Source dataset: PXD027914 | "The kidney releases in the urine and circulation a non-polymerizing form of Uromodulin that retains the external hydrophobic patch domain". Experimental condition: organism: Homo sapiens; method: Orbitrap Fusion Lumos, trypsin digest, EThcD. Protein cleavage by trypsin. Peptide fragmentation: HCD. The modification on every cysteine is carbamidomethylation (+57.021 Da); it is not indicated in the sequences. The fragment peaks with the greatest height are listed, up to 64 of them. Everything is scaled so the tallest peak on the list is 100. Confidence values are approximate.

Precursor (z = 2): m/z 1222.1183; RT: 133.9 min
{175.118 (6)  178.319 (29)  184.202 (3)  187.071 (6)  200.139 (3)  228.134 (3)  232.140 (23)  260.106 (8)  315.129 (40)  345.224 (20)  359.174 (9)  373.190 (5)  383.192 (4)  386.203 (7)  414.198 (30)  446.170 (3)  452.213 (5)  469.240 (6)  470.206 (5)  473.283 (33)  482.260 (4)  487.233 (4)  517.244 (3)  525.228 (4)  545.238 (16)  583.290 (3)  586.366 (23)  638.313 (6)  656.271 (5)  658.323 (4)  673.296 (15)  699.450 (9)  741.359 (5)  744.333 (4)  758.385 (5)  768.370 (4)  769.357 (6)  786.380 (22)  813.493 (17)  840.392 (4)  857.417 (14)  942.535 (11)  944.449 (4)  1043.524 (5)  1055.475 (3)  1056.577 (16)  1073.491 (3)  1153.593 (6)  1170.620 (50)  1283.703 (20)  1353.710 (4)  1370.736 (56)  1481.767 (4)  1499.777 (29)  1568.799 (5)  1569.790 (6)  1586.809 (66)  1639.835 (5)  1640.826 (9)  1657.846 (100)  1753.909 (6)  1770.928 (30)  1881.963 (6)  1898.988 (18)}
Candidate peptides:
#1 GEQVMQIASESINNENLLQLGR: almost certain
Mods: none
Elemental formula: C101H171N31O37S
Precursor error: +1.9 ppm
Intensity explained: 90%
Ions assigned:
* 1657.846 = y15
* 1586.809 = y14
* 1370.736 = y12
* 1170.620 = y10
* 315.129 = b3
* 473.283 = y4
* 1770.928 = y16
* 414.198 = b4
* 1499.777 = y13
* 586.366 = y5
* 232.140 = y2
* 786.380 = b7
* 345.224 = y3
* 1283.703 = y11
* 1898.988 = y17
* 813.493 = y7
* 1056.577 = y9
* 545.238 = b5
* 673.296 = b6
* 857.417 = b8
* 942.535 = y8
* 1640.826 = y15-NH3
* 359.174 = int(QVM)
* 699.450 = y6
* 260.106 = int(MQ)
* 386.203 = a4
* 187.071 = b2
* 1569.790 = y14-NH3
* 769.357 = b7-NH3
* 175.118 = y1
* 1153.593 = y10-NH3
* 1881.963 = y17-NH3
* 1753.909 = y16-NH3
* 1639.835 = y15-H2O
* 373.190 = int(MQI)
* 656.271 = b6-NH3
* 1568.799 = y14-H2O
* 758.385 = a7
* 768.370 = b7-H2O
* 944.449 = b9
* 1481.767 = y13-H2O
* 840.392 = b8-NH3
* 1353.710 = y12-NH3
* 487.233 = int(QVMQ)
* 1055.475 = b10-H2O
* 228.134 = int(QV)
* 1073.491 = b10
* 200.139 = int(QV-CO)
* 517.244 = a5